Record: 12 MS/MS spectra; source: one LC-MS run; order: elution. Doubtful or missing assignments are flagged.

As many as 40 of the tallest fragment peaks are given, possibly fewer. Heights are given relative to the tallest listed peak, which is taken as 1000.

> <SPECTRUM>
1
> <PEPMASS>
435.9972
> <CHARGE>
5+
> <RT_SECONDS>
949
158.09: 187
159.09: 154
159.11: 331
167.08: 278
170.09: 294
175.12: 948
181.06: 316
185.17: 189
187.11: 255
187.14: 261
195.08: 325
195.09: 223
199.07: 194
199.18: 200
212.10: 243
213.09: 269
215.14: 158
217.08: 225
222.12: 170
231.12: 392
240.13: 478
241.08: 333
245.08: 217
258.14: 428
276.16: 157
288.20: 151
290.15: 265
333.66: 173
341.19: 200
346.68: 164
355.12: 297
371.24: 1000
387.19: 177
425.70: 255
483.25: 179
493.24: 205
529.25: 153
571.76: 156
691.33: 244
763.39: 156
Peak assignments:
y(2)-H2O+: 258.14
b(7)++: 425.70
b(11)-NH3++: 691.33
b(2)+: 195.09
y(3)-H2O+: 387.19
b(5)++: 333.66
y(2)+: 276.16
b(9)++: 571.76
Imm-W: 159.09
Leading candidate: HGEWRPSYEKQEDEEEK - 90%

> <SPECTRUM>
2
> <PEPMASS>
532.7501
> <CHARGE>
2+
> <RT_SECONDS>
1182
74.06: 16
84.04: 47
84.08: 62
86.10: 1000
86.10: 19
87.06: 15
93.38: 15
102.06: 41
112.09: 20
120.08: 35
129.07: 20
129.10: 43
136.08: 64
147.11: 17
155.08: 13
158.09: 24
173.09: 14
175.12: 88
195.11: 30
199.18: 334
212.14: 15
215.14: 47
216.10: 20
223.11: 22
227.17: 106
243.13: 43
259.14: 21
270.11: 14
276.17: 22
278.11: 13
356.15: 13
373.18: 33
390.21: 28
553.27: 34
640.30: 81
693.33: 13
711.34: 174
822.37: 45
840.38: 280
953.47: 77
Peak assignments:
Imm-L/I: 86.10
y(1)+: 175.12
a(2)+: 215.14
Imm-E-H2O: 84.04
y(6)+: 822.37
b(2)+: 243.13
a(1)+: 102.06
y(1)-NH3+: 158.09
Imm-R-NH3: 112.09
y(5)+: 693.33
Leading candidate: ELEM(ox)EEIR - 70%; alternatively EIEEEIM(ox)R - 20%

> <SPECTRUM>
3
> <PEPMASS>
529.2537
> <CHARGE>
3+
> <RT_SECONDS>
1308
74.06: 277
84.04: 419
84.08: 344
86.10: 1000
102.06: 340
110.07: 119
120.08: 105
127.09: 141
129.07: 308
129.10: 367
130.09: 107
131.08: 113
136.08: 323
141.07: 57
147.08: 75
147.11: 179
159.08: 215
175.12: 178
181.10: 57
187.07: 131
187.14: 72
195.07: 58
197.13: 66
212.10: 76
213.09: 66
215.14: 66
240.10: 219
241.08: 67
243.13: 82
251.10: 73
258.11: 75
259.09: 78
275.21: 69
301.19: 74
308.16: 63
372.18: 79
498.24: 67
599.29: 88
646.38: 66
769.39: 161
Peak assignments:
Imm-L/I: 86.10
Imm-E-H2O: 84.04
Imm-E: 102.06
a(1)+: 74.06
b(2)+: 159.08
y(1)+: 175.12
y(7)+: 769.39
Imm-H: 110.07
a(2)+: 131.08
y(5)+: 599.29
y(4)+: 498.24
b(2)-H2O+: 141.07
Leading candidate: TGEDAETLGLTGHER - 90%

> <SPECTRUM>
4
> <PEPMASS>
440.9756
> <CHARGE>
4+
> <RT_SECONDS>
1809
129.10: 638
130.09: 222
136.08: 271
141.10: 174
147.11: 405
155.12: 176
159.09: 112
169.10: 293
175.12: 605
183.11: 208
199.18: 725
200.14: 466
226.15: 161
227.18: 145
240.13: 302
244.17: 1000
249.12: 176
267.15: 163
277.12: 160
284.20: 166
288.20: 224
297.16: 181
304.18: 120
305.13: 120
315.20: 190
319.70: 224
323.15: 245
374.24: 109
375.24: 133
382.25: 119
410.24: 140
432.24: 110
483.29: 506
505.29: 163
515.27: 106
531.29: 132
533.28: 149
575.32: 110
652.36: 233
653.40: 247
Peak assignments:
y(1)+: 175.12
y(2)+: 288.20
a(4)+: 505.29
b(4)++: 267.15
b(4)+: 533.28
b(2)+: 304.18
b(3)+: 432.24
b(4)-H2O+: 515.27
Leading candidate: RFQTLFENENGHIR - 90%

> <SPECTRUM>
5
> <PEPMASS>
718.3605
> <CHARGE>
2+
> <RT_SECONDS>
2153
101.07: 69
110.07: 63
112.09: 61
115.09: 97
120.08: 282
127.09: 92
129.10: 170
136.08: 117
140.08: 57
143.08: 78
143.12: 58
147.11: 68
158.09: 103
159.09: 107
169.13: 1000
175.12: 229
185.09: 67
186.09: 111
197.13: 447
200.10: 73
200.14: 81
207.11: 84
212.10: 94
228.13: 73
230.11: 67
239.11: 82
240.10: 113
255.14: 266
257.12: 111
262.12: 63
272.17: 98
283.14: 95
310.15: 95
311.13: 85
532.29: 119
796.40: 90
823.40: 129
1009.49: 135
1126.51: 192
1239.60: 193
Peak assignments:
Imm-F: 120.08
y(1)+: 175.12
y(9)+: 1009.49
y(8)+: 823.40
b(3)-NH3+: 240.10
b(3)+: 257.12
b(2)+: 186.09
Imm-W: 159.09
a(2)+: 158.09
b(4)-H2O+: 310.15
internal-GAT-H2O: 212.10
b(4)-NH3+: 311.13
b(3)-H2O+: 239.11
internal-GAA: 200.10
a(1)+: 101.07
internal-GAT: 230.11
Imm-R-NH3: 112.09
Leading candidate: QGAAVWGGATTFNR - 90%; alternatively PVLGGSETYPYPR - 5%

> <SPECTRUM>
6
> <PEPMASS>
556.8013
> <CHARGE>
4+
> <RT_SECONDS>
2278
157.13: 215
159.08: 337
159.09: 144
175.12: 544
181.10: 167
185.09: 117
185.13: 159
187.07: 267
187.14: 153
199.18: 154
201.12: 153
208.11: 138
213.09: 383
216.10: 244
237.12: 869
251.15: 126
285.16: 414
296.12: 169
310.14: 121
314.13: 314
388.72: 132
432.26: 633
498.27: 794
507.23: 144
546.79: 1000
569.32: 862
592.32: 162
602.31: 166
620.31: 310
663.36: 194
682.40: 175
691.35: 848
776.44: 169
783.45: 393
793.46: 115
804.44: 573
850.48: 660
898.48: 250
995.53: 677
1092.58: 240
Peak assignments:
y(10)++: 546.79
y(5)+: 569.32
b(8)+: 691.35
y(9)++: 498.27
y(9)+: 995.53
y(16)-H2O++: 850.48
y(4)+: 432.26
b(9)+: 804.44
y(1)+: 175.12
y(5)++: 285.16
y(7)+: 783.45
internal-PD: 213.09
internal-PDT: 314.13
b(7)+: 620.31
y(8)+: 898.48
internal-SQ: 216.10
y(10)+: 1092.58
internal-LA-CO: 157.13
a(8)+: 663.36
y(6)+: 682.40
a(9)+: 776.44
internal-PDT-H2O: 296.12
b(7)-H2O+: 602.31
a(7)+: 592.32
internal-LA: 185.13
internal-LS: 201.12
b(6)+: 507.23
internal-HL: 251.15
internal-PPD: 310.14
internal-PD-CO: 185.09
Leading candidate: GGGPTHLAILSQPPDTIHGSLR - 99%

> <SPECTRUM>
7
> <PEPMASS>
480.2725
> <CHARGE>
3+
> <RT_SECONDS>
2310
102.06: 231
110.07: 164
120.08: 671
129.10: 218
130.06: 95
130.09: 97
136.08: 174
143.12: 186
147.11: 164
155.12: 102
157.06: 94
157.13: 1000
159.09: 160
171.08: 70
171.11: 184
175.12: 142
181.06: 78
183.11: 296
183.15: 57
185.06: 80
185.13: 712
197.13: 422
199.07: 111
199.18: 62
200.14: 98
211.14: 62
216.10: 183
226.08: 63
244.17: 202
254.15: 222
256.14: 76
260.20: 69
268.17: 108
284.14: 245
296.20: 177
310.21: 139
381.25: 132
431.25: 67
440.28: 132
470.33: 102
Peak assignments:
Imm-F: 120.08
Imm-E: 102.06
y(1)-H2O+: 129.10
a(2)+: 143.12
b(2)+: 171.11
Imm-H: 110.07
y(1)+: 147.11
y(4)+: 470.33
y(1)-NH3+: 130.09
y(2)+: 260.20
Leading candidate: IGLFNSEAHPILK - 90%

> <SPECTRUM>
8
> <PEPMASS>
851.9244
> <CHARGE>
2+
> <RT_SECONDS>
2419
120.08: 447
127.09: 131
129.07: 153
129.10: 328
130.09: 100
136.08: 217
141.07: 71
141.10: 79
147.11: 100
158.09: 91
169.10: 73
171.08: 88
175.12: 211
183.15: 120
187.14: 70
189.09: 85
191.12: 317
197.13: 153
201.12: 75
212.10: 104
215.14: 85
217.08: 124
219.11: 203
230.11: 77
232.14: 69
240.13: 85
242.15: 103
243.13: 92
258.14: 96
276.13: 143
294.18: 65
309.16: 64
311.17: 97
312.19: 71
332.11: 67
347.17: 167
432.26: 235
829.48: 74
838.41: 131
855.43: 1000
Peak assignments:
y(8)+: 855.43
Imm-F: 120.08
a(2)+: 191.12
y(4)+: 432.26
y(1)+: 175.12
b(2)+: 219.11
b(3)+: 347.17
internal-FQ: 276.13
y(8)-NH3+: 838.41
internal-DT: 217.08
internal-PN: 212.10
internal-QL: 242.15
internal-TVG: 258.14
y(1)-NH3+: 158.09
internal-DT-CO: 189.09
internal-TVG-H2O: 240.13
internal-LS: 201.12
y(2)+: 232.14
internal-PPN: 309.16
Leading candidate: AFQLSVSDPPNDTVGR - 90%

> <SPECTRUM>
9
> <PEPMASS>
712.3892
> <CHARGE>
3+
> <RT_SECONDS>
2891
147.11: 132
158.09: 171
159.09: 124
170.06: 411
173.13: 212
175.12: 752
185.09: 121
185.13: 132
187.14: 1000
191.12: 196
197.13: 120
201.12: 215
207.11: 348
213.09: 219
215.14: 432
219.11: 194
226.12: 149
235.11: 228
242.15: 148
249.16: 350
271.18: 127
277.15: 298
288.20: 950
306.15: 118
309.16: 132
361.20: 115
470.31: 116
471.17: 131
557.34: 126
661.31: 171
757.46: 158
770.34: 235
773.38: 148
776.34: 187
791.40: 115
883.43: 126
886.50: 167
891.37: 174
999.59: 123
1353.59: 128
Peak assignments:
y(1)+: 175.12
y(1)-NH3+: 158.09
y(8)+: 886.50
y(7)+: 757.46
b(2)+: 242.15
y(5)+: 557.34
y(9)+: 999.59
y(4)+: 470.31
Leading candidate: IQSLAGQHSDVLESLSPVVR - 90%
Likely co-fragmented peptide: IPAGTTSYLVNQDDEEDLR, charge 3, m/z 712.67; its peaks: y(2)+ 288.20, y(5)+ 661.31, y(6)+ 776.34, b(8)+ 791.40, y(7)+ 891.37

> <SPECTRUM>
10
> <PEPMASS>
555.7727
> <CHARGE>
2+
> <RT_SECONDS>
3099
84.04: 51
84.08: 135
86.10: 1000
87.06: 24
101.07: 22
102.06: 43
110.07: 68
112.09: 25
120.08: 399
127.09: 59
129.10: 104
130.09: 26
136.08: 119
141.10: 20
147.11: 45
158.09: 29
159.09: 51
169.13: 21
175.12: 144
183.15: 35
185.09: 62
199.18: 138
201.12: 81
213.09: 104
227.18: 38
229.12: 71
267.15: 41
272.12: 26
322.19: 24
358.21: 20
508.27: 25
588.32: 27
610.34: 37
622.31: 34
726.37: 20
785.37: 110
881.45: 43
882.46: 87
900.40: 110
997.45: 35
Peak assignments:
Imm-L/I: 86.10
Imm-F: 120.08
y(1)+: 175.12
Imm-Y: 136.08
y(5)+: 785.37
y(6)+: 900.40
internal-PD: 213.09
internal-PD-CO: 185.09
Imm-W: 159.09
y(7)+: 997.45
a(2)+: 183.15
y(4)+: 622.31
y(1)-NH3+: 158.09
y(3)+: 508.27
Imm-R-NH3: 112.09
y(2)+: 322.19
Imm-N: 87.06
Leading candidate: LPDYNWFR - 99%

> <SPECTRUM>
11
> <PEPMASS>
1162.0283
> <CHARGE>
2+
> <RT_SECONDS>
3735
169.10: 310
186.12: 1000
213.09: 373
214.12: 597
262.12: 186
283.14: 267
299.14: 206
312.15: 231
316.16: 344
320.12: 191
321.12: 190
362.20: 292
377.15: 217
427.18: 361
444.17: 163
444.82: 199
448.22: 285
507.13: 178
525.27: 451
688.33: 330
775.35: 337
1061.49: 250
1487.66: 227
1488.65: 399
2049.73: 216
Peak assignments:
a(2)+: 186.12
b(2)+: 214.12
y(5)+: 525.27
y(14)+ M+1: 1488.65
internal-PD: 213.09
internal-PDVD: 427.18
y(7)+: 775.35
y(6)+: 688.33
y(4)+: 362.20
y(10)+: 1061.49
internal-PDV: 312.15
y(14)+: 1487.66
internal-FGDG: 377.15
internal-FGD: 320.12
Leading candidate: NVFGDGVFPDVDATNSYYGGTK - 90%

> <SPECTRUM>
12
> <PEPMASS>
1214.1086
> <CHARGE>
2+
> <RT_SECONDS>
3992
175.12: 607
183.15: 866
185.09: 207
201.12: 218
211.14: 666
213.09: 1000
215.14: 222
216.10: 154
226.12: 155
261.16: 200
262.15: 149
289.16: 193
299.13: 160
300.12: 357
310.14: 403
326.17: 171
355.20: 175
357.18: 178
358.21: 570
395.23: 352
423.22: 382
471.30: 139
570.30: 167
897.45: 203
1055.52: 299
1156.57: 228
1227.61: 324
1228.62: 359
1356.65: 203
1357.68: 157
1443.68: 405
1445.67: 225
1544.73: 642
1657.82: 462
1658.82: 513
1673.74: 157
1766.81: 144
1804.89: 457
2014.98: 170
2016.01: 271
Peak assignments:
y(15)+: 1544.73
y(1)+: 175.12
internal-PIF: 358.21
y(16)+ M+1: 1658.82
y(16)+: 1657.82
y(17)+: 1804.89
y(14)+: 1443.68
internal-PDP: 310.14
internal-PDPI: 423.22
y(12)+ M+1: 1228.62
internal-SPD: 300.12
y(12)+: 1227.61
y(10)+: 1055.52
y(11)+: 1156.57
b(2)+: 201.12
y(8)+: 897.45
y(13)+: 1356.65
y(2)+: 289.16
internal-DPI: 326.17
internal-SAG: 216.10
internal-PIFL: 471.30
Leading candidate: ISPDPIFLTSEATSAGGFYAINR - 99%

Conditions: Protease used: trypsin. Fragment ions were generated by HCD.